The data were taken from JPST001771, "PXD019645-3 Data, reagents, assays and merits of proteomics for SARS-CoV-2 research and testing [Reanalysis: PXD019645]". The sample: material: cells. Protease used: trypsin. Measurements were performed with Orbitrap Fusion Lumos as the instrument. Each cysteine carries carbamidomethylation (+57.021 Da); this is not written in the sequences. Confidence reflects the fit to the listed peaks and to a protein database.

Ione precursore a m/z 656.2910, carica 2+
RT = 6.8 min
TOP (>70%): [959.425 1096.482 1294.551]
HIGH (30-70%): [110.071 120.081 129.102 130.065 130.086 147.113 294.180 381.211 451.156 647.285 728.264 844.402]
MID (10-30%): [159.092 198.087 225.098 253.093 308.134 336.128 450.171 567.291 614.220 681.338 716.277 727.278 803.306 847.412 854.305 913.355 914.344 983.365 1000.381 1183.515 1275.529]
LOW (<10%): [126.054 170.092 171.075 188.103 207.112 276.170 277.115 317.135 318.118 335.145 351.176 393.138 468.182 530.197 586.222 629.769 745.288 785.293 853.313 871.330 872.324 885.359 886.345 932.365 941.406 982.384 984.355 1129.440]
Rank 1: QSHDYNWSFK, firm
Matched intensity: 72%; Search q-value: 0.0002
Peak identities:
110.071 → imm H
120.081 → imm F
129.102 → y_1-H2O
130.086 → y_1-NH3
147.113 → y_1
159.092 → imm W
188.103 → a_2
198.087 → b_2-H2O
225.098 → SH internal
253.093 → HD internal
276.170 → y_2-H2O
294.180 → y_2
335.145 → b_3-H2O
336.128 → b_3-NH3
381.211 → y_3
393.138 → DYN internal
450.171 → b_4-H2O
451.156 → b_4-NH3
468.182 → b_4
530.197 → HDYN internal
567.291 → y_4
614.220 → b_5-NH3
647.285 → precursor-H2O²⁺
681.338 → y_5
727.278 → b_6-H2O
728.264 → b_6-NH3
745.288 → b_6
844.402 → y_6
913.355 → b_7-H2O
914.344 → b_7-NH3
941.406 → y_7-H2O
959.425 → y_7
1000.381 → b_8-H2O
1096.482 → y_8
1183.515 → y_9